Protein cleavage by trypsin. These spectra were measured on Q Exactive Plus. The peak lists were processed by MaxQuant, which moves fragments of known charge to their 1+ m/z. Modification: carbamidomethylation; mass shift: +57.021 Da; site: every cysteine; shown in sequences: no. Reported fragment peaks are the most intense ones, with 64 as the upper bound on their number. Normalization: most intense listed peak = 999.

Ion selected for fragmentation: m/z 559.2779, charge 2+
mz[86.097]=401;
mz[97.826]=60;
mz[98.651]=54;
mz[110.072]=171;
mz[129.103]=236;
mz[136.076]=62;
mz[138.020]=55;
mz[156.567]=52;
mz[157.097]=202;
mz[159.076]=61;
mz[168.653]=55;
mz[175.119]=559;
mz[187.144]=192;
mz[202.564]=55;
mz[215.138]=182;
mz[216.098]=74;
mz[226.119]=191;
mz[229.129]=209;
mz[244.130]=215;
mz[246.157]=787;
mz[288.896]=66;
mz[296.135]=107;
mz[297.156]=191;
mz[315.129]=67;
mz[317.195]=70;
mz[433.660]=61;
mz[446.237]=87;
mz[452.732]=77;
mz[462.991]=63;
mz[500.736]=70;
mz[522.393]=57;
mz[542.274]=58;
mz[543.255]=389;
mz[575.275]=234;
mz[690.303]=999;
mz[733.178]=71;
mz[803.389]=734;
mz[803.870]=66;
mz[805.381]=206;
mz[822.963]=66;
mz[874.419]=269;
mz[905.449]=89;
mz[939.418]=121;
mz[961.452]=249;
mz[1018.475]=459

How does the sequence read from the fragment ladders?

From precursor m/z 559.2779 and charge 2+, the neutral mass comes to 1116.541 Da.

y ions read from the C-terminal end; the starting point is water plus a proton (19.018):
y1 175.119: +156.101 = R
y2 246.157: +71.038 = A
y3 317.195: +71.038 = A
y4 446.237: +129.042 = E
y5 575.275: +129.038 = E
y6 690.303: +115.028 = D
y7 803.389: +113.086 = L/I
y8 874.419: +71.030 = A
y9 961.452: +87.033 = S
y10 1018.475: +57.023 = G
From: last y ion; to: whole peptide (MH+); difference: 99.07 = V

From a start of one proton (1.007), the b ions read from the N-terminal end:
b 157.097: +156.090 = possibly R, or G + V
b 244.130: +87.033 = S

VGSALDEEAAR, calculated mass 1116.541 Da, is the peptide that was matched. Note that the steps do not separate L from I.

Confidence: 0.99
Matched peaks:
ion	m/z
y1	175.119
y2	246.157
y3	317.195
y4	446.237
y5	575.275
y6	690.303
y7	803.389
y8	874.419
y9	961.452
y10	1018.475
b2	157.097
b3	244.130
y2-NH3	229.129
y10-H2O++	500.736
b3-H2O	226.119
b4-H2O	297.156
a2	129.103
internal-SA	159.076
internal-GSA	216.098
imm L/I	86.097